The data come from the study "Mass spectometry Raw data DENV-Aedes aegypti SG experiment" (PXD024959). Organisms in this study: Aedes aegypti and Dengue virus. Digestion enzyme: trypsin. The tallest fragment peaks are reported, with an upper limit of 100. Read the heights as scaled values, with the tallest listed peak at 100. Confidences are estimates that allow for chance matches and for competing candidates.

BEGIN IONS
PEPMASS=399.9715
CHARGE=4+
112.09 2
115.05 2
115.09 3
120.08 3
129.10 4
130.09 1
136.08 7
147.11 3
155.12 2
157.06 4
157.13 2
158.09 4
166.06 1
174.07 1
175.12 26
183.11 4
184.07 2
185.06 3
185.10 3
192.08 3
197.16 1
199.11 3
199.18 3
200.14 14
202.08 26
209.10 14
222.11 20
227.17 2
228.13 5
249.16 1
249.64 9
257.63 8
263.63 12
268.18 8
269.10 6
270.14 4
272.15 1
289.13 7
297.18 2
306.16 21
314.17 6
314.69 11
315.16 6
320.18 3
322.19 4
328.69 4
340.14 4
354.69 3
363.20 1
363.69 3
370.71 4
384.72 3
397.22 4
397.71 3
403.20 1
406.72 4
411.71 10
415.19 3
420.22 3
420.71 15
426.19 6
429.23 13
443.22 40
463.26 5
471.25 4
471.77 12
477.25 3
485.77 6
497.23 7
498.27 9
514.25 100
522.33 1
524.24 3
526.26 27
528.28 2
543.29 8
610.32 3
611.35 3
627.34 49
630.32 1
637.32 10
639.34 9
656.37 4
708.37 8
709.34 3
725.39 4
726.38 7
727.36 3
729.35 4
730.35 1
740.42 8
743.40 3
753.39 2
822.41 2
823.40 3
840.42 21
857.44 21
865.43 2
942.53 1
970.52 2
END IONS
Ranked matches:
1. KREELSNILAHMR (0.99)
Matched intensity: 77%; Bonds covered: 9 of 12; Precursor neutral mass: 1595.857 Da; Residues whose order the peaks leave open: K1-E4
Assigned peaks: 112.09 -> Imm-R-NH3 | 158.09 -> y1-NH3 | 175.12 -> y1 | 184.07 -> SN-H2O internal | 199.11 -> b3-NH3++ | 199.18 -> IL-CO internal | 200.14 -> NI-CO internal | 202.08 -> SN internal | 209.10 -> AH internal | 222.11 -> y3++ | 227.17 -> IL internal | 228.13 -> NI internal | 257.63 -> y4++ | 263.63 -> b4-NH3++ | 268.18 -> b2-NH3 | 269.10 -> HM internal | 272.15 -> b4++ | 289.13 -> y2-NH3 | 306.16 -> y2 | 314.17 -> y5++ | 320.18 -> b5-NH3++ | 322.19 -> LAH internal | 328.69 -> b5++ | 340.14 -> AHM internal | 363.20 -> b6-H2O++ | 363.69 -> b6-NH3++ | 370.71 -> y6++ | 397.22 -> b3-NH3 | 415.19 -> REE internal | 420.22 -> b7-H2O++ | 420.71 -> b7-NH3++ | 426.19 -> y3-NH3 | 429.23 -> b7++ | 443.22 -> y3 | 471.25 -> y8++ | 477.25 -> b8-NH3++ | 485.77 -> b8++ | 497.23 -> y4-NH3 | 514.25 -> y4 | 526.26 -> b4-NH3 | 528.28 -> REEL internal | 543.29 -> b4 | 610.32 -> y5-NH3 | 627.34 -> y5 | 639.34 -> b5-NH3 | 656.37 -> b5 | 725.39 -> b6-H2O | 726.38 -> b6-NH3 | 740.42 -> y6 | 743.40 -> b6 | 840.42 -> b7-NH3 | 857.44 -> b7 | 942.53 -> a8 | 970.52 -> b8